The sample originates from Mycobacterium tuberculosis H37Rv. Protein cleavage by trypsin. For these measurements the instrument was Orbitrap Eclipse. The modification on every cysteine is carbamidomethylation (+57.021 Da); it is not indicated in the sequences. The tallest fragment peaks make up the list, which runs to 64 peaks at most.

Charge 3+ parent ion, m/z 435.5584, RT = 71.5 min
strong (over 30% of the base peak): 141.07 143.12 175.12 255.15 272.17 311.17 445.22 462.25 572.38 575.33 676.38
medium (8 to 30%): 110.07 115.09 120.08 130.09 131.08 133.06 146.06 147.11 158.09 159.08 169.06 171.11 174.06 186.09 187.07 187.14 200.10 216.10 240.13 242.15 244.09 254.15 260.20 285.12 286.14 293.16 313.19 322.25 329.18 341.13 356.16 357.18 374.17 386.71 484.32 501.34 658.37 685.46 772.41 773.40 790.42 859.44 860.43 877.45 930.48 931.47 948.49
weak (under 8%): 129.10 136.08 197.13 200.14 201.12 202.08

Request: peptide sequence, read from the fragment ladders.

Neutral precursor mass: 1303.653 Da, from m/z 435.5584 at charge 3+.

y series, read from the C-terminus, starting from water plus a proton (19.018):
y1 175.12: +156.10 = R
y2 272.17: +97.05 = P
y3 462.25: +190.08 = W(+3.99)
y4 575.33: +113.08 = L/I
y5 676.38: +101.05 = T
y6 790.42: +114.04 = N
y7 877.45: +87.03 = S
y8 948.49: +71.04 = A
Last y ion to whole peptide (MH+): 356.17 = an open gap

In the b series, reading runs from the N-terminus and begins at a proton (1.007):
b 187.07: +186.06 = a gap that could be W, or A + D, or E + G
b 244.09: +57.02 = G
b 357.18: +113.09 = L/I

These steps get as far as [186.06 Da]GLASNTLW(+3.99)PR, leaving the gaps open. Mass does not tell L from I, so L stands for either.

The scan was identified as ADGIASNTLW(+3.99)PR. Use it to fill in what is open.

186.06 Da is AD, whose residues add up to 186.064.
Calculated mass 1303.652 Da; observed 1303.653 Da.

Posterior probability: 0.90
Peak annotations:
143.12,internal GI-28
158.09,y1-17
159.08,a2
169.06,b2-18
171.11,internal GI
175.12,y1
187.07,b2
202.08,internal SN
216.10,a3
242.15,internal GIA
244.09,b3
255.15,y2-17
272.17,y2
286.14,internal DGI
329.18,a4
357.18,b4
374.17,internal ASNT
386.71,y6-18^2+
445.22,y3-17
462.25,y3
575.33,y4
658.37,y5-18
676.38,y5
772.41,y6-18
773.40,y6-17
790.42,y6
859.44,y7-18
860.43,y7-17
877.45,y7
930.48,y8-18
931.47,y8-17
948.49,y8